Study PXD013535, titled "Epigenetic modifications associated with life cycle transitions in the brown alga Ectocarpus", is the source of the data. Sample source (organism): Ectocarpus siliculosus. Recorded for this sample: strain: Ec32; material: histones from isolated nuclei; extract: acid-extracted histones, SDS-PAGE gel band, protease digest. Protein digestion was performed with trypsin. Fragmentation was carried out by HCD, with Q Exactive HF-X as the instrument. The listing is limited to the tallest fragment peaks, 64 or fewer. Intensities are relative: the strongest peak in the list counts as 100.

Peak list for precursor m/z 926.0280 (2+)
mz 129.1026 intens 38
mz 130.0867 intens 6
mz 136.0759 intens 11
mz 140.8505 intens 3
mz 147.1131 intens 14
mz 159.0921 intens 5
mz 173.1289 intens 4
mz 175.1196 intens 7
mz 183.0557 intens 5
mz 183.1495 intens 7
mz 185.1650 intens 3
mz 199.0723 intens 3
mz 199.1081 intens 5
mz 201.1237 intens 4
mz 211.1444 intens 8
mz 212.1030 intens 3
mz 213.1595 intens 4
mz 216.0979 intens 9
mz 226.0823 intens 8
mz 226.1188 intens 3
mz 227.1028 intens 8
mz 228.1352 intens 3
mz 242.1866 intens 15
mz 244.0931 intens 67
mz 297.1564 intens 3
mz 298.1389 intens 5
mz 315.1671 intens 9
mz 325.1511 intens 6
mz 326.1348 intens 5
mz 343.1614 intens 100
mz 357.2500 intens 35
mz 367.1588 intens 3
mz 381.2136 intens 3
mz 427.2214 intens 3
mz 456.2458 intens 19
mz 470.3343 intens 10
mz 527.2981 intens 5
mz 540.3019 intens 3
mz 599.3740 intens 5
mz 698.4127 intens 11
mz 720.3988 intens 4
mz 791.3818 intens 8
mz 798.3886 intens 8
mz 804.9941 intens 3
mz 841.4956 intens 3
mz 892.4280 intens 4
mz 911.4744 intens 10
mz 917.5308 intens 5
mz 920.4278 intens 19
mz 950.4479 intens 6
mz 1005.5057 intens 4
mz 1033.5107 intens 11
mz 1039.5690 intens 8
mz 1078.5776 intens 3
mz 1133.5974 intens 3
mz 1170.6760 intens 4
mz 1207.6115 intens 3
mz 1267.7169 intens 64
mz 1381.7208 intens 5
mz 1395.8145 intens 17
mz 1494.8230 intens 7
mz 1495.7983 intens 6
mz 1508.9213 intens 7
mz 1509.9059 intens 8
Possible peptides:
  NEVIKPSEILEELPIK (very high)
Modified residues: none | Formula: C84H143N19O27 | Theoretical neutral mass: 1850.0401 Da | Error: +0.7 ppm | Explained intensity: 68% | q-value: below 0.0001 | Protein: Eukaryotic translation initiation factor 3 subunit H (EIF3, D7FNG1) | Neutral mass: 1850.041 Da
Identified fragments: b3 at 343.16; b2 at 244.09; y11 at 1267.72; y1-H2O at 129.10; y3 at 357.25; b4 at 456.25; y12 at 1395.81; y2-H2O at 242.19; y1 at 147.11; y12(2+) at 698.41; y4 at 470.33; a3 at 315.17; a2 at 216.10; b2-H2O at 226.08; internal LP at 211.14; internal LP-CO at 183.15; y1-NH3 at 130.09; b3-H2O at 325.15; b12 at 1381.72; y5 at 599.37; b3-NH3 at 326.13; internal VI at 213.16; internal VI-CO at 185.17; internal PSEI at 427.22; internal PSEIL at 540.30